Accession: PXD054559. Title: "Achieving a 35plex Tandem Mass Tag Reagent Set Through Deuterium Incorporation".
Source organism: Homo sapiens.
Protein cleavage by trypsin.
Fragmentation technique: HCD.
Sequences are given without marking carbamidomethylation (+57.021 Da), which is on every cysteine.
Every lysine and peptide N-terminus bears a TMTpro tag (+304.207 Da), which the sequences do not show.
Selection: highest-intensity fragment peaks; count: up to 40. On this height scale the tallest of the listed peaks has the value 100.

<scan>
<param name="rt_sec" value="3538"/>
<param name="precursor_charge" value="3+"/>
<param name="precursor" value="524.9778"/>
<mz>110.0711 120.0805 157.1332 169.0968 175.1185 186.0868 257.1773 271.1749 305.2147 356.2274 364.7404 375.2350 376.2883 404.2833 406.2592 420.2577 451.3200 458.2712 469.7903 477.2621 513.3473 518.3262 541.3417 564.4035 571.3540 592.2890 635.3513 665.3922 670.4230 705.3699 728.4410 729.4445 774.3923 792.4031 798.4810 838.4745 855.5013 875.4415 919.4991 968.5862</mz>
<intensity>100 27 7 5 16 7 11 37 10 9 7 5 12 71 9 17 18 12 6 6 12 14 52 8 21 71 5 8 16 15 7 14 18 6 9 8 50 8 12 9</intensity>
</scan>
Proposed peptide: VHIGQVIM(+15.99)SIR
P(correct): 0.99
Elemental formula: C63[13C]7H122N18[15N]2O18S
Bonds covered: 8 of 10
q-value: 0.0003
Order not shown by the fragments: I7-M8, S9-I10
Labelled peaks: [(110.0711, "imm. H"), (404.2833, "b1"), (541.3417, "b2"), (855.5013, "y8-CH4SO"), (271.1749, "b2++"), (571.3540, "y5-CH4SO"), (420.2577, "b5++"), (175.1185, "y1"), (670.4230, "y6-CH4SO"), (458.2712, "y4-CH4SO"), (376.2883, "a1"), (513.3473, "a2"), (919.4991, "y8"), (305.2147, "intact tag"), (968.5862, "y9-CH4SO"), (798.4810, "y7-CH4SO"), (356.2274, "b4++"), (186.0868, "int. GQ"), (469.7903, "b6++"), (635.3513, "y5"), (375.2350, "y3")]